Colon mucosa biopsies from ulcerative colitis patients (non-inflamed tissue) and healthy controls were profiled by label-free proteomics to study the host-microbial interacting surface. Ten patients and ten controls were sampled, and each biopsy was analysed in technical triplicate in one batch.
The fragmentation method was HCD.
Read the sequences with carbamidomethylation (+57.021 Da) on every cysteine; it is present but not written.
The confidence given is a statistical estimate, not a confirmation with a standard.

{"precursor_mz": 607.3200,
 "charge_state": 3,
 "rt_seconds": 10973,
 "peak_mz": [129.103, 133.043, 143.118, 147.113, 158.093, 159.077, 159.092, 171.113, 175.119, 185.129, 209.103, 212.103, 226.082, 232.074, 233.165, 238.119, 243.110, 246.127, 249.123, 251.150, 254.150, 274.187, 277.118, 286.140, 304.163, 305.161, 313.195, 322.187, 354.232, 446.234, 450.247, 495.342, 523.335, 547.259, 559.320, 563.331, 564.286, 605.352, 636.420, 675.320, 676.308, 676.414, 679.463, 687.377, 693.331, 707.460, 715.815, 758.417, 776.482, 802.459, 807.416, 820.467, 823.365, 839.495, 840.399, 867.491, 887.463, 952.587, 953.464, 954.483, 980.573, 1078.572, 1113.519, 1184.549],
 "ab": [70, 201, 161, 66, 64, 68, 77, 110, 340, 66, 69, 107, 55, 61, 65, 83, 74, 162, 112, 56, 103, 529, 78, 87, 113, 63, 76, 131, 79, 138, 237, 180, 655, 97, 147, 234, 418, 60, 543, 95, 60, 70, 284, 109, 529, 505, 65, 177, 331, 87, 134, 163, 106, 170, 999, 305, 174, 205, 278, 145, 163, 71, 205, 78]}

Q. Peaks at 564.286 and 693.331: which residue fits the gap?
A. Difference 129.045, in line with glutamate (E) (residue mass 129.043).

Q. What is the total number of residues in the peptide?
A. Length: 15 residues.

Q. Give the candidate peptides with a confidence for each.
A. RVGPLLACLFENQFR
Reliability: highly likely

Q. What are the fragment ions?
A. 133.043 [immonium C(cam)], 158.093 [y1-NH3], 175.119 [y1], 185.129 [int(LA)], 232.074 [int(AC)], 243.110 [int(NQ)], 249.123 [int(FE-CO)], 254.150 [int(VGP)], 277.118 [int(FE)], 305.161 [y2-NH3], 313.195 [b3], 322.187 [y2], 354.232 [b7++], 450.247 [y3], 495.342 [a5], 523.335 [b5], 547.259 [y4-NH3], 564.286 [y4], 636.420 [b6], 675.320 [y5-H2O], 676.308 [y5-NH3], 679.463 [a7], 693.331 [y5], 707.460 [b7], 823.365 [y6-NH3], 839.495 [a8], 840.399 [y6], 867.491 [b8], 980.573 [b9], 1113.519 [y8], 1184.549 [y9]

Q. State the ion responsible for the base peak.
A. That peak, m/z 840.399, is y6: the last 6 residues (FENQFR), charge 1+.

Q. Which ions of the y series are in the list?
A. y1, y2, y3, y4, y5, y6, y8 and y9.